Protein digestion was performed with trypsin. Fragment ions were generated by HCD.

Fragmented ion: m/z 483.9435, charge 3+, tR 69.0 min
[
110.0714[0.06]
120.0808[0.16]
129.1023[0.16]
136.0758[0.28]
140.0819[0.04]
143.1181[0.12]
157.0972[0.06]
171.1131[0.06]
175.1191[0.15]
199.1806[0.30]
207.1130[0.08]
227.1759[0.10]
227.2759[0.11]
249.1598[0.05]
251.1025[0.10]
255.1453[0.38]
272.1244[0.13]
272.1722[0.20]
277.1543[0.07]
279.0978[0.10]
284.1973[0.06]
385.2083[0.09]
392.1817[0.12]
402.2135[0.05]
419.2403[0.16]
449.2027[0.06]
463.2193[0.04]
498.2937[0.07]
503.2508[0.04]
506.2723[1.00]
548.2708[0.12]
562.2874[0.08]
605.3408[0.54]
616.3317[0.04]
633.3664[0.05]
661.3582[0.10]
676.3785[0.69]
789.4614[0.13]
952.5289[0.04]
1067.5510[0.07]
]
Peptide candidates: {"LIGVDYLAVSFPR": "99%"}
Chemical formula: C69H108N16O18; Monoisotopic mass: 1448.8028 Da; Observed mass: 1448.809 Da; Termini: one end was not made by the enzyme
Peak assignments: 120.0808 = imm(F), 129.1023 = internal GV-CO, 136.0758 = imm(Y), 143.1181 = internal IG-CO, 157.0972 = internal GV, 171.1131 = internal IG, 175.1191 = y1+, 199.1806 = a2+, 227.1759 = b2+, 249.1598 = internal YL-CO, 251.1025 = internal DY-CO, 255.1453 = y2-NH3+, 272.1244 = internal GVD, 272.1722 = y2+, 277.1543 = internal YL, 279.0978 = internal DY, 284.1973 = b3+, 385.2083 = internal IGVD, 392.1817 = internal DYL, 402.2135 = y3-NH3+, 419.2403 = y3+, 463.2193 = internal DYLA, 498.2937 = b5+, 506.2723 = y4+, 605.3408 = y5+, 661.3582 = b6+, 676.3785 = y6+, 789.4614 = y7+, 952.5289 = y8+, 1067.5510 = y9+